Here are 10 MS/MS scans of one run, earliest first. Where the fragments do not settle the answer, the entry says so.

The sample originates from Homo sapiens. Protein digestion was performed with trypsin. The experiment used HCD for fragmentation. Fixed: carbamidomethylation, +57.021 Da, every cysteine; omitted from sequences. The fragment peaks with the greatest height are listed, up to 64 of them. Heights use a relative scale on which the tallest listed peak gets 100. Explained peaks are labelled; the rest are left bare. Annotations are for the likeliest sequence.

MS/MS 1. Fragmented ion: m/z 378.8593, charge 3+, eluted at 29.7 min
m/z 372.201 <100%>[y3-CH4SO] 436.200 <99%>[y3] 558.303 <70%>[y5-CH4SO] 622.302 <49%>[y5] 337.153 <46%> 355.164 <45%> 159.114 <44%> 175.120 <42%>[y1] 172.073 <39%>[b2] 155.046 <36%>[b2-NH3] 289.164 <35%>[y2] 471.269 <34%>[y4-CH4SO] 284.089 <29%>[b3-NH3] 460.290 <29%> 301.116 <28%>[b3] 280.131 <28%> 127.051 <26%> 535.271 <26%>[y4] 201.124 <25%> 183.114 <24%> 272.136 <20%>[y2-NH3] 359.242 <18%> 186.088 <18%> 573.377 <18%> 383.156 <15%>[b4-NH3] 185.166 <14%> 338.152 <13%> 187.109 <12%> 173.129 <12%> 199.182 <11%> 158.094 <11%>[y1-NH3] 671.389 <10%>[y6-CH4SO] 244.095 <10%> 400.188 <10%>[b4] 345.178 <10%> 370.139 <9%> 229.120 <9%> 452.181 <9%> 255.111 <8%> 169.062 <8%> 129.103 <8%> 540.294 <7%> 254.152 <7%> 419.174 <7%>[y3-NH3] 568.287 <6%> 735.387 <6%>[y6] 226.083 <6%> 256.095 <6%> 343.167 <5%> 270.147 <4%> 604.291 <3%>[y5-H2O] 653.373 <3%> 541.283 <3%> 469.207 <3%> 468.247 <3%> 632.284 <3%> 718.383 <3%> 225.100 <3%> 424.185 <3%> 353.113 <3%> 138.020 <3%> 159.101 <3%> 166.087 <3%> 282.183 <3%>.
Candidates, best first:
1. GNEVISVM[Oxidation]NR, 99%
Elemental formula: C45H79N15O17S | Calculated mass: 1133.5499 Da | Precursor neutral mass: 1133.556 Da | Order not fixed by the main ion series: G1-N2

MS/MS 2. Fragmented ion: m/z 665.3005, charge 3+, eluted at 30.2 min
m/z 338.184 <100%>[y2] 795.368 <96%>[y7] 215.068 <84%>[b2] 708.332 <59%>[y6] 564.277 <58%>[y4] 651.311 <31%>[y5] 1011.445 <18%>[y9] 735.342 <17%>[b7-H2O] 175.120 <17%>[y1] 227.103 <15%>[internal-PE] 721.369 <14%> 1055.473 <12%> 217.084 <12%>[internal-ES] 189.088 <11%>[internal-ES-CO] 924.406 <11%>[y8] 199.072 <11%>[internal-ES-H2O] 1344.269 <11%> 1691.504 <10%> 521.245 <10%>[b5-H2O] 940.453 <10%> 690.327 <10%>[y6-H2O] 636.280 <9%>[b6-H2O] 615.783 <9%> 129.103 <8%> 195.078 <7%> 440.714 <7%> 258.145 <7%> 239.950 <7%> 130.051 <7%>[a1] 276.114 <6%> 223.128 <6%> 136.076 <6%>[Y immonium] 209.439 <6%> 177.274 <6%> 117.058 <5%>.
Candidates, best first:
1. [Acetyl]-DGARPDVTESESGSPEYR, 99%
Elemental formula: C81H124N24O35 | Calculated mass: 1992.8661 Da | Precursor neutral mass: 1992.880 Da | Order not fixed by the main ion series: D1-G2, A3-E9, P15-E16

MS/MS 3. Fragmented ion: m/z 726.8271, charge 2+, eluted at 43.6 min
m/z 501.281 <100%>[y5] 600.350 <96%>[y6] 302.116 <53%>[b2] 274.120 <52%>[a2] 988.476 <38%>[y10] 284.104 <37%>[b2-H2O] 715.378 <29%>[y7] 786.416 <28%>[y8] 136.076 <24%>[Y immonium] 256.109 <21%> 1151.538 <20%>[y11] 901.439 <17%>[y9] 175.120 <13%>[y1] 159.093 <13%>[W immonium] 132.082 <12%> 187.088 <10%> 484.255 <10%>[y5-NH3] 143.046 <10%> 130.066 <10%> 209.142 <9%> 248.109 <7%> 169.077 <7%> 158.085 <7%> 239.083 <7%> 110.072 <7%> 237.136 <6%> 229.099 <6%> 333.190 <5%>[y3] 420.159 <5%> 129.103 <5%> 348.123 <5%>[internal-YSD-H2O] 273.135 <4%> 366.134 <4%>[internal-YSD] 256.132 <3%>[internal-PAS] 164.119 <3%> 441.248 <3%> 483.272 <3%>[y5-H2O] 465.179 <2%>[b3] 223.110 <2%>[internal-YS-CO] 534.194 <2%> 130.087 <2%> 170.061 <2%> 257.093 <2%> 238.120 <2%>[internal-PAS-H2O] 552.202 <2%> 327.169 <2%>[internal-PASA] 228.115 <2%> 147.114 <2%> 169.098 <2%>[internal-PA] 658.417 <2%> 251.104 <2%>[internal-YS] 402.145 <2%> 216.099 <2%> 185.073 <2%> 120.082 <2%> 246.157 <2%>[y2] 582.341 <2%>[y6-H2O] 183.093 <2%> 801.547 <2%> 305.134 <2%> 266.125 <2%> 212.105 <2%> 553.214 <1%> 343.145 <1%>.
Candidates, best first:
1. N[Deamidated]WYSDADVPASAR, 99%
Elemental formula: C63H89N17O23 | Calculated mass: 1451.6317 Da | Precursor neutral mass: 1451.640 Da | Order not fixed by the main ion series: N1-W2, P9-A10

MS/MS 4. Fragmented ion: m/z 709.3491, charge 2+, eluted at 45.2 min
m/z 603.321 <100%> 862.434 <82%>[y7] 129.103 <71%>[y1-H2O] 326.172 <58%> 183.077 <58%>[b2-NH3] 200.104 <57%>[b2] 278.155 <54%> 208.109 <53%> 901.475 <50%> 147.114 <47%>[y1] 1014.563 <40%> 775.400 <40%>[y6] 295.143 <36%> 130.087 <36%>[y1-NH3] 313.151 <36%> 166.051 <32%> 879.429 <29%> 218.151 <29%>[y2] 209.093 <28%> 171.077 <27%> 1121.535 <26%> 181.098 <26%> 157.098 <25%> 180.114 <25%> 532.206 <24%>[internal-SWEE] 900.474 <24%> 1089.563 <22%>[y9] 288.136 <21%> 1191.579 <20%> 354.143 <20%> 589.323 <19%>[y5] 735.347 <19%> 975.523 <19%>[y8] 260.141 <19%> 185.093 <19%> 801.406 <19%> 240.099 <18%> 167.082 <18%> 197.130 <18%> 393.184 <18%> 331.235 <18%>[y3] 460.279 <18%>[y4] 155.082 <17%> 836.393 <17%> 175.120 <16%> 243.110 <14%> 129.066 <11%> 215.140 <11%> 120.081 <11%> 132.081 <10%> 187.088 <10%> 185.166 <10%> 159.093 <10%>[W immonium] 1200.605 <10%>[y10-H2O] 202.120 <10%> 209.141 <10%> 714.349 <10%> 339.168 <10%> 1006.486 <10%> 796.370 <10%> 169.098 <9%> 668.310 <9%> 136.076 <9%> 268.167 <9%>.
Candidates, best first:
1. AQQ[Deamidated]NLSWEEIAK, 80%
2. AQQNLSWEEIAK picked at isotope +1, 10%
Precursor neutral mass: 1416.684 Da

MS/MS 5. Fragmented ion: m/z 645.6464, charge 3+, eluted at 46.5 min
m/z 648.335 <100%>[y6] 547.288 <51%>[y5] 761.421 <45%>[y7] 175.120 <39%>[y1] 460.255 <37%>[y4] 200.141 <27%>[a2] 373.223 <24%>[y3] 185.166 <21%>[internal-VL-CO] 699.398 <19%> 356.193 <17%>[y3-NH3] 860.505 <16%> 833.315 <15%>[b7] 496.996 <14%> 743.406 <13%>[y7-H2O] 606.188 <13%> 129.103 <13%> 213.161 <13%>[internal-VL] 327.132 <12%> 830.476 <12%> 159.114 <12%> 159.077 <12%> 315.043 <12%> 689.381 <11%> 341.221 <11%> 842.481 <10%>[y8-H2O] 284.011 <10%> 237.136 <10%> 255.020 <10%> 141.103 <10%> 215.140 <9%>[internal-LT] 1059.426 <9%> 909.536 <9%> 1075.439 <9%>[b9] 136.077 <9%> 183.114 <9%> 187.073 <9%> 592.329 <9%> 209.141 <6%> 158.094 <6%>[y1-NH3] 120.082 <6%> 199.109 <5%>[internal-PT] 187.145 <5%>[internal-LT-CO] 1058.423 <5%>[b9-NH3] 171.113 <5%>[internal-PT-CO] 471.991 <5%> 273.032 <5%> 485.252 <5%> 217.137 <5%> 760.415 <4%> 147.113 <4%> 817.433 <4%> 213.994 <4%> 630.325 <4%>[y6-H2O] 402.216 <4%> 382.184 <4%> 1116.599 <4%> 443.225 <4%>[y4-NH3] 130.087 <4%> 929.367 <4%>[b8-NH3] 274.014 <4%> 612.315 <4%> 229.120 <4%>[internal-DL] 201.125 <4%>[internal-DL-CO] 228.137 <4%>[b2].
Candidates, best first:
1. NINM[Oxidation]DNDLEVLTSSPTR, 99%
Elemental formula: C78H131N23O32S | Calculated mass: 1933.9051 Da | Precursor neutral mass: 1933.917 Da | Order not fixed by the main ion series: N1-I2, N3-D7, L8-E9, P15-T16

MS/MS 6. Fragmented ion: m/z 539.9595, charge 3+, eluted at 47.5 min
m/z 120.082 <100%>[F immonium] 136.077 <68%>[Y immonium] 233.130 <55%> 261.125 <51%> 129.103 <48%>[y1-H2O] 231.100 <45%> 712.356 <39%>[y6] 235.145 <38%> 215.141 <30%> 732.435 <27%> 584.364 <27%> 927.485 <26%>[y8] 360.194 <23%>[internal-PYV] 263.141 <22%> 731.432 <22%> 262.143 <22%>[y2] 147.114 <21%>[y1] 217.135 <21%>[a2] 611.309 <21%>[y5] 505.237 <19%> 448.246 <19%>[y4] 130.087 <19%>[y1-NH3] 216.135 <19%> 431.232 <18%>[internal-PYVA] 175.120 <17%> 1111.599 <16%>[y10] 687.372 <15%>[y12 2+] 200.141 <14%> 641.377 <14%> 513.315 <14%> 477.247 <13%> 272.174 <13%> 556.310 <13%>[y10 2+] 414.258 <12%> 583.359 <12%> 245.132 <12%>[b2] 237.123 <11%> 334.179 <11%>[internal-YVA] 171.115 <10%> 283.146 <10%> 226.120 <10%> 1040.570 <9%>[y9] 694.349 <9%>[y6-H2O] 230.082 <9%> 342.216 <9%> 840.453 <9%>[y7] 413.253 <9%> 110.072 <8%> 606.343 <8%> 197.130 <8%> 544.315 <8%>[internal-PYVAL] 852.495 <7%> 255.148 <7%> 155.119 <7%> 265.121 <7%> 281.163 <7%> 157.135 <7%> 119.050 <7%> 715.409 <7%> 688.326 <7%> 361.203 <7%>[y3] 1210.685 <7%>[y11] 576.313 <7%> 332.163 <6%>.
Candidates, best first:
1. FPYVALSKTYSVDK, 99%
Elemental formula: C77H116N16O22 | Calculated mass: 1616.8450 Da | Precursor neutral mass: 1616.857 Da | Order not fixed by the main ion series: F1-P2

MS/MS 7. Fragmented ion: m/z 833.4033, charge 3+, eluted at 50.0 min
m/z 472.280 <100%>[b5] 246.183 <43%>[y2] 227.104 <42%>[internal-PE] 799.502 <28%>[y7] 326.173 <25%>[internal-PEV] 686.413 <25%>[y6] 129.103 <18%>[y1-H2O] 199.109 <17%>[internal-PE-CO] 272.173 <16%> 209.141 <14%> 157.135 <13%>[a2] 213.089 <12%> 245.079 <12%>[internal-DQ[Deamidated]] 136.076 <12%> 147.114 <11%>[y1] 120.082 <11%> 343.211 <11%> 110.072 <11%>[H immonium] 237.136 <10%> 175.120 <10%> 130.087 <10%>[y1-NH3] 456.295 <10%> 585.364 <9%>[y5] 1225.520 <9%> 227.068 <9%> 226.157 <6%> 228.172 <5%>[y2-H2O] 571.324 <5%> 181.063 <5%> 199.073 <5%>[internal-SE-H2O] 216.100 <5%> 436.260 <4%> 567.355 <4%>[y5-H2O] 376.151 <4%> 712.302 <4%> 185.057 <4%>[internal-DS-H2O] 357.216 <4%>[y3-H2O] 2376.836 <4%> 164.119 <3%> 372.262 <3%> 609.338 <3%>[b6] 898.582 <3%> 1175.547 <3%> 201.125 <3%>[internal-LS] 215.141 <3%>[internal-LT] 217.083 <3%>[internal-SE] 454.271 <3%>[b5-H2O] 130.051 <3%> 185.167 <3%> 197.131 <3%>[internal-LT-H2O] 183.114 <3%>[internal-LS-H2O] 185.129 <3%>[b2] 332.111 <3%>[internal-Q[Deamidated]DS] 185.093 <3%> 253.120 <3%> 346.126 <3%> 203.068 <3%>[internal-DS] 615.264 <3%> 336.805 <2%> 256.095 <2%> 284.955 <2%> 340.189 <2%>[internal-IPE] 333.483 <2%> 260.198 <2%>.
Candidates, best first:
1. ALSSLHGDDQ[Deamidated]DSEDEVLTIPEVK, 75%
2. ALSSLHGDDQDSEDEVLTIPEVK picked at isotope +1, 15%
The extra dalton could be deamidation or an isotope peak.
Precursor neutral mass: 2497.188 Da

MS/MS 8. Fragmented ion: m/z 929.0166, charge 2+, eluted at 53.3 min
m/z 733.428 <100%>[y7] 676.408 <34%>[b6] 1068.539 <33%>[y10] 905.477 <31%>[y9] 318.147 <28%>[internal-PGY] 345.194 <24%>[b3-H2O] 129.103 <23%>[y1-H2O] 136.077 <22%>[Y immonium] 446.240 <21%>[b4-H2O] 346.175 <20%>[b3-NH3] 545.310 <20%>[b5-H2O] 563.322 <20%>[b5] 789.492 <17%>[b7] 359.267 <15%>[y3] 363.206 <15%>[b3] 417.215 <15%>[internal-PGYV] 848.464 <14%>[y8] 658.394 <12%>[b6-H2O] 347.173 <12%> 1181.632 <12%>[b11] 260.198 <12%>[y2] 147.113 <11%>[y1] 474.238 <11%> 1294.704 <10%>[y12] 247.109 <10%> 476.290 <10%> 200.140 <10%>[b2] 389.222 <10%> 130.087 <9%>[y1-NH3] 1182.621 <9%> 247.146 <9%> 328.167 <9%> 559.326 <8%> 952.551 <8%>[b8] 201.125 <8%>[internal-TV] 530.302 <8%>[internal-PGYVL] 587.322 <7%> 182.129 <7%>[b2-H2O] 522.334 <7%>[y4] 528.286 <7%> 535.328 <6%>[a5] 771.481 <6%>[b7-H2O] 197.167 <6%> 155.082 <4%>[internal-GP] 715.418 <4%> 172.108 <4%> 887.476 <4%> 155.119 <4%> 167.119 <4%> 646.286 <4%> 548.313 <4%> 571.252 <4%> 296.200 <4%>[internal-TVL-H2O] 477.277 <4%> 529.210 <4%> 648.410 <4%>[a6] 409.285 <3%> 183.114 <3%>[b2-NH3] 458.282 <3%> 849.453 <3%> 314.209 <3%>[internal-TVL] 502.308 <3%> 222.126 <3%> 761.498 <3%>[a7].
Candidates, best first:
1. KAYTVLLYGN[Deamidated]GPGYVLK, 99%
Elemental formula: C89H137N19O24 | Calculated mass: 1856.0084 Da | Precursor neutral mass: 1856.019 Da | Order not fixed by the main ion series: K1-A2, T4-V5, P12-G13

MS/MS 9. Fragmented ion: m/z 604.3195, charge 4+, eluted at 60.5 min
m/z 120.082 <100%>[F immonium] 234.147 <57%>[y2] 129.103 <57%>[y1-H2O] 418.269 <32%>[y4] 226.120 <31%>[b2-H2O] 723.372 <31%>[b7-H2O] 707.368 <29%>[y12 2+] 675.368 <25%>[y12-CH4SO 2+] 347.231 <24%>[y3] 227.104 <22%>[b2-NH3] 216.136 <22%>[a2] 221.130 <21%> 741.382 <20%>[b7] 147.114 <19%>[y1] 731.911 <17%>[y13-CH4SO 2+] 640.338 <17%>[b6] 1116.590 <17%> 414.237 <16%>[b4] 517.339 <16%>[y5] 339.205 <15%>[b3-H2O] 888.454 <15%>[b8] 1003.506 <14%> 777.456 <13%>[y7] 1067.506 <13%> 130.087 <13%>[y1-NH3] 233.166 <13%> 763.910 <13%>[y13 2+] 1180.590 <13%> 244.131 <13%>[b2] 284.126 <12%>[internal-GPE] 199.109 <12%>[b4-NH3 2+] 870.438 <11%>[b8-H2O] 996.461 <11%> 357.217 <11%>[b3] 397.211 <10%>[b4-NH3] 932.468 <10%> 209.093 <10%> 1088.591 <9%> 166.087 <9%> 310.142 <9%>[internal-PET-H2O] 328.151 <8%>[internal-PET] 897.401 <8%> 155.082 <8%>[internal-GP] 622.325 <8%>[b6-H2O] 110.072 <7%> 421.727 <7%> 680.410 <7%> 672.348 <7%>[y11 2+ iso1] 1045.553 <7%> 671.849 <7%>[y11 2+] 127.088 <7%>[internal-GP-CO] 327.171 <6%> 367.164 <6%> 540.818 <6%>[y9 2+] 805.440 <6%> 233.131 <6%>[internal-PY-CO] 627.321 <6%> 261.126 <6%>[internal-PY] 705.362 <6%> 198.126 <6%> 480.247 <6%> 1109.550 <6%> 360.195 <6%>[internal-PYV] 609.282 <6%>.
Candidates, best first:
1. DKLGPETFLAM[Oxidation]DRFPYVALSK, 99%
Elemental formula: C111H172N26O32S | Calculated mass: 2413.2352 Da | Precursor neutral mass: 2413.249 Da | Order not fixed by the main ion series: D1-K2, P5-E6, M11-D12, R13-F14, P15-Y16

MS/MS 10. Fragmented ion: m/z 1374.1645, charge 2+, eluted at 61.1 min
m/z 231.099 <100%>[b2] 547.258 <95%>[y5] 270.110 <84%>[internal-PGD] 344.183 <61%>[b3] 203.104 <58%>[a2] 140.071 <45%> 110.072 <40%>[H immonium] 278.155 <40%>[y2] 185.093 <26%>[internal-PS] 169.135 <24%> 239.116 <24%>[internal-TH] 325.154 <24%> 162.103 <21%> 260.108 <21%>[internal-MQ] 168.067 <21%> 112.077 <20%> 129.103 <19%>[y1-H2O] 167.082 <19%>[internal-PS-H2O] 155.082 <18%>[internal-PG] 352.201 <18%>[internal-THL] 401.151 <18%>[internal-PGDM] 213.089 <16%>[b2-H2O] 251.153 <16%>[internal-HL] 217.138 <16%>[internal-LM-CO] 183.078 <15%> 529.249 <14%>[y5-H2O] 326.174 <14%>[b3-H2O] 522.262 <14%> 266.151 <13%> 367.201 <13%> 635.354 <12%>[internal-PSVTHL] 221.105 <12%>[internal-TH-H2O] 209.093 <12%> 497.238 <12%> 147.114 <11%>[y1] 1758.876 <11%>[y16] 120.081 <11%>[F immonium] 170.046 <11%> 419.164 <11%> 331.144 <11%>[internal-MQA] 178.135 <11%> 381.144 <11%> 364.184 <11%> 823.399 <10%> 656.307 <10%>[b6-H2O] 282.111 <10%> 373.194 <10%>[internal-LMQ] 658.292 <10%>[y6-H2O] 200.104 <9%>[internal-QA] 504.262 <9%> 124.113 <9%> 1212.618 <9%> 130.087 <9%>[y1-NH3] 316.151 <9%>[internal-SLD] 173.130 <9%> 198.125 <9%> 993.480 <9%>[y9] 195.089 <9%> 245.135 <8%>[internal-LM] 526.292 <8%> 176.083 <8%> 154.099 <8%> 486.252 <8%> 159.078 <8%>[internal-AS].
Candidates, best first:
1. TELMQASLDPSVTHLMGLFEPGDMK, 90%
Elemental formula: C119H191N29O39S3 | Calculated mass: 2746.3016 Da | Precursor neutral mass: 2746.314 Da | Order not fixed by the main ion series: T1-E2, M4-D9, P10-M16, G17-E20, P21-D23